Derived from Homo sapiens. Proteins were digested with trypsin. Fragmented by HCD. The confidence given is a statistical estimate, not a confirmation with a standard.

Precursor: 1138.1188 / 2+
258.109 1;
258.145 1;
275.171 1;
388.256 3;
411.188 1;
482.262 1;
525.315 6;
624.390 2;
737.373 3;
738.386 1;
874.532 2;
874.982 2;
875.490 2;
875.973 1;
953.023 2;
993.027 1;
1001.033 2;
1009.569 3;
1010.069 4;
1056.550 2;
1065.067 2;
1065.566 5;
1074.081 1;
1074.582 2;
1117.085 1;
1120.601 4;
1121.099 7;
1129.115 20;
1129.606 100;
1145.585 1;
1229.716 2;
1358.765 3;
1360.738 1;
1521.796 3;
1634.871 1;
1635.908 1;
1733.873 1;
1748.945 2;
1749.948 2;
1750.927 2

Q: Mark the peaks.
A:
258.109  b2
258.145  y2-NH3
275.171  y2
388.256  y3
411.188  b4-NH3
525.315  y4
624.390  y5
737.373  b7-NH3
874.532  y7
874.982  y14^2+
875.490  y14^2+ 13C
875.973  b15^2+
953.023  y16^2+
1001.033  b17^2+
1009.569  y17^2+
1010.069  y17^2+ 13C
1056.550  b18-NH3^2+
1065.067  b18^2+
1065.566  y18-NH3^2+
1074.081  y18^2+
1074.582  y18^2+ 13C
1129.115  precursor-H2O^2+
1129.606  precursor-NH3^2+
1145.585  b10
1229.716  y10
1358.765  y11
1521.796  y12
1634.871  y13
1733.873  b15-NH3
1748.945  y14
1749.948  y14 13C
1750.927  b15

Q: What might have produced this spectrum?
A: QELGVNLYEVQQHLVHLQK
Est. probability: 99%

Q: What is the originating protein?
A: Coiled-coil domain-containing protein 40 (CCDC40, Q4G0X9), residues 325 to 343.

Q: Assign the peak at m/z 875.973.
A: At m/z 875.973: b15^2+, corresponding to the first 15 residues (QELGVNLYEVQQHLV), charge 2+.